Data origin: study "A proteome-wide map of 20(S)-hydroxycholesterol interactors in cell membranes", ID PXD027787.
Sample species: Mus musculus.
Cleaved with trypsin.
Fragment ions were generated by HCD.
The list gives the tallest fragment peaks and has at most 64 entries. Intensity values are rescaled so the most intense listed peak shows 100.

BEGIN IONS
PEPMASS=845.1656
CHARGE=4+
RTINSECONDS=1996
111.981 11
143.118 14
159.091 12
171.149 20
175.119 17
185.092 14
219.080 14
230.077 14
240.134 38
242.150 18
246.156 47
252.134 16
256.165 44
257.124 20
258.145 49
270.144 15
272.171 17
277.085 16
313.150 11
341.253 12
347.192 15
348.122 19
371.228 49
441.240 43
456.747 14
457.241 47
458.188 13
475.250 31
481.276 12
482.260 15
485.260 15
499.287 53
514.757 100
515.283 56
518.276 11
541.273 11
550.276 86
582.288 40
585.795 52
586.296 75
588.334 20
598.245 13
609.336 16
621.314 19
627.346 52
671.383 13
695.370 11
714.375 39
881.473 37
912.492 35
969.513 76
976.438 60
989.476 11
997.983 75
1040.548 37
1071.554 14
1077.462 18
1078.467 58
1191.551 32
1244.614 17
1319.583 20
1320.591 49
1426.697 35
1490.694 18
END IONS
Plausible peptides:
- (ac)-AASKPIEAAM(ox)AAAAAPGSGNGVGGGGGTAGPGSGAGTLPR - fairly confident
Modified residues: acetylation on the N-terminus and oxidation on M10; Chemical formula: C139H229N45O51S; Calculated mass: 3376.6430 Da; Matched intensity: 40%; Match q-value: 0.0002; Order not shown by the fragments: A1-A2, S3-A9, P16-V22, G23-T28, P31-S33, G34-L38
Fragment matches: [(175.12, "y1"), (185.09, "b2"), (240.13, "b5-H2O++"), (272.17, "y2"), (313.15, "int(APGS)"), (441.24, "b9++"), (456.75, "y10++"), (482.26, "int(PIEAA)"), (485.26, "y11++"), (514.76, "b10++"), (541.27, "b11-H2O++"), (550.28, "b11++"), (585.80, "b12++"), (621.31, "b13++"), (671.38, "y7"), (881.47, "b9"), (912.49, "y10"), (969.51, "y11"), (989.48, "y25-NH3++"), (997.98, "y25++"), (1040.55, "y12"), (1426.70, "y18")]